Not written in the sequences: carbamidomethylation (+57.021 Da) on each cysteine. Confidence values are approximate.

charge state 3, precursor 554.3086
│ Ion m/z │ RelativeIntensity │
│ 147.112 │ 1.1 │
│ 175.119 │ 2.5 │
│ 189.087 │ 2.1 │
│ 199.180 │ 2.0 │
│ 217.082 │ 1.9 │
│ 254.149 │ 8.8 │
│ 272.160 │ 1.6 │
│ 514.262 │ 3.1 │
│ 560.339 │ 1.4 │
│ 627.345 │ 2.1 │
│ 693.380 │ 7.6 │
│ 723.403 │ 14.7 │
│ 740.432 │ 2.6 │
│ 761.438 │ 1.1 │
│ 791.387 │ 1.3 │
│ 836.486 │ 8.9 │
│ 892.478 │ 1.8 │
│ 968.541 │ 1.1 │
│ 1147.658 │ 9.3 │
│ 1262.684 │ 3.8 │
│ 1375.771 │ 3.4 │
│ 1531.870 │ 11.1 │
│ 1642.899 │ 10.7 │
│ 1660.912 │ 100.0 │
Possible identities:
  ERIDLLLDRNTFR (99%)
Modified residues: none | Elemental formula: C72H121N23O22 | Calculated monoisotopic mass: 1659.9057 Da | Intensity explained: 83% | Protein match: Propionyl-CoA carboxylase beta chain, mitochondrial (pccb-1, Q20676) | Taxon: Caenorhabditis elegans | Observed mass: 1659.904 Da
Peaks accounted for: 175.119 (y1), 514.262 (b4), 627.345 (b5), 693.380 (y5), 723.403 (b6-NH3), 740.432 (b6), 836.486 (b7-NH3), 968.541 (b8), 1147.658 (y9), 1262.684 (y10), 1375.771 (y11), 1531.870 (y12), 1660.912 (precursor)

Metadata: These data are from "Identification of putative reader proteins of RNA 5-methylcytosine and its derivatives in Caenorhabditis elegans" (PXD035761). The sample analysed here came from Caenorhabditis elegans. Sample conditions: material: whole worm lysate, RNA bait pulldown; time: gravid adult; medium: NGM plates with E. coli HB101. Digest: trypsin. For these measurements the instrument was Q Exactive. Multiply charged fragments may be listed at their singly charged m/z, since the data were charge-deconvoluted.